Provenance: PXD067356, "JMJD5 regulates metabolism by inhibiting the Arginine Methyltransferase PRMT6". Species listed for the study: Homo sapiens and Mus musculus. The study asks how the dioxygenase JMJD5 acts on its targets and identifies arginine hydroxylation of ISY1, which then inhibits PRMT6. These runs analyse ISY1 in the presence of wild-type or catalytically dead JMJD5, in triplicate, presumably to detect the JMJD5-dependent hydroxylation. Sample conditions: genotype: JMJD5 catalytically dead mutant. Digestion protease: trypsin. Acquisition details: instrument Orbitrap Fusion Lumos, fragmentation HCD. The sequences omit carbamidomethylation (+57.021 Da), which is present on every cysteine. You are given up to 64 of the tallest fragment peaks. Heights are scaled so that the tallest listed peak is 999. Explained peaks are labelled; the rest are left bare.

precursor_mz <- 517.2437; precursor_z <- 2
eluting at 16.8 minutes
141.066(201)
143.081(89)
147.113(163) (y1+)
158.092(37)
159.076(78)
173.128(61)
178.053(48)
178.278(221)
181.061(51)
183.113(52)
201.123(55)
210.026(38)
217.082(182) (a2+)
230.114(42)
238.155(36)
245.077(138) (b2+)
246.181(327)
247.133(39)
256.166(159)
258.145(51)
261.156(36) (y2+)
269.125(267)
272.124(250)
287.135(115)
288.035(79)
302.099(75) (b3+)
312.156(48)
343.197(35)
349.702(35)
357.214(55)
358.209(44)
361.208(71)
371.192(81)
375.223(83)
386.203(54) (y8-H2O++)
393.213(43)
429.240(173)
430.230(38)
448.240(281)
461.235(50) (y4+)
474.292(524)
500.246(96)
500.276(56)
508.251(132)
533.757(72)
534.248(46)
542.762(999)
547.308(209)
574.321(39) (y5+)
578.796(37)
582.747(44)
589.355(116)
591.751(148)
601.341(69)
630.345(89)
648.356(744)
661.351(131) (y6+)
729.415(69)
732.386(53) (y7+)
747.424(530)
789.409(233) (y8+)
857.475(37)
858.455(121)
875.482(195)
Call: DEGASLAENK, very likely, 90%
Elemental formula: C41H68N12O19; Calculated monoisotopic mass: 1032.4724 Da; Precursor error: +0.5 ppm; Explained intensity: 13%; Bonds covered: 7 of 9; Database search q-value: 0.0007; Organism: Homo sapiens; Order taken from the database: D1-E2, A7-E8